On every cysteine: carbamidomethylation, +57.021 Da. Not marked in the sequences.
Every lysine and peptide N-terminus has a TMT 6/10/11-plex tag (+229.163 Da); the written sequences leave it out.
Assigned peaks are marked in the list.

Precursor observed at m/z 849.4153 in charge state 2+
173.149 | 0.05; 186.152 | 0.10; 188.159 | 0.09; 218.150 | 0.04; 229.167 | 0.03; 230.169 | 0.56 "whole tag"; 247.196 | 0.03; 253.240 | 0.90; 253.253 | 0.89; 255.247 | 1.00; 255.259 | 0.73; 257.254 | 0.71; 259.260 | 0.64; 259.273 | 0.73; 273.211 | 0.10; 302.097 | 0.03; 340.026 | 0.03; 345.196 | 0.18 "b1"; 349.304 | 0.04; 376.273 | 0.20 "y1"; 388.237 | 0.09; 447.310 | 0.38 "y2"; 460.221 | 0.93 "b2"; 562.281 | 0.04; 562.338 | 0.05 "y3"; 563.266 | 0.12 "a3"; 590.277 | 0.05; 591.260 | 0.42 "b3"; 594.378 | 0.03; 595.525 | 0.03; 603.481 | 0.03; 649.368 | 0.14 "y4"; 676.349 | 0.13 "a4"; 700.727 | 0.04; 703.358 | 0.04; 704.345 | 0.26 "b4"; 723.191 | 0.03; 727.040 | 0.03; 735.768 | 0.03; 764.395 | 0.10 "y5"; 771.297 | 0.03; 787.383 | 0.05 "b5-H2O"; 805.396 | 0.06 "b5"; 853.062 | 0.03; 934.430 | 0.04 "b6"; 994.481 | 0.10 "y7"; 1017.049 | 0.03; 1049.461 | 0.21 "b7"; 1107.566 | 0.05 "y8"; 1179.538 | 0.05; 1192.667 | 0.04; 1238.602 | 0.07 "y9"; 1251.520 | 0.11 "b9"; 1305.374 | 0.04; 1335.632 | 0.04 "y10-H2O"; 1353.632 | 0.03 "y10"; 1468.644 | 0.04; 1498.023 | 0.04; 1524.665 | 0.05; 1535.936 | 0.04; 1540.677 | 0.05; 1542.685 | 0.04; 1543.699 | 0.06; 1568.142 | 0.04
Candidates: {"DN[+0.9840]MITEDSDAK": "firm"}
Mods: deamidation on N2 | Formula: C64[13C]8H118N14[15N]2O28S | Precursor mass error: -4.2 ppm | Bond coverage: 10 of 10 | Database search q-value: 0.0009 | Protein match: ATP synthase subunit alpha (MGAL_10B056553, A0A8B6CRC1) | Residues: 527-537 | Neutral mass: 1696.816 Da | Stretches of unproven order: none

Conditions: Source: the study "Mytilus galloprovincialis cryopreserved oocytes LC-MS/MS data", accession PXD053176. The analysed material came from Mytilus galloprovincialis. Experimental condition: material: oocytes; multiplexed conditions: seawater control, DMSO 1.5 M, ethylene glycol 1.5 M, each cryoprotectant with flash freezing or monitored slow freezing; fraction: 1. Digestion enzyme: trypsin. Instrument of acquisition: LTQ Orbitrap Elite.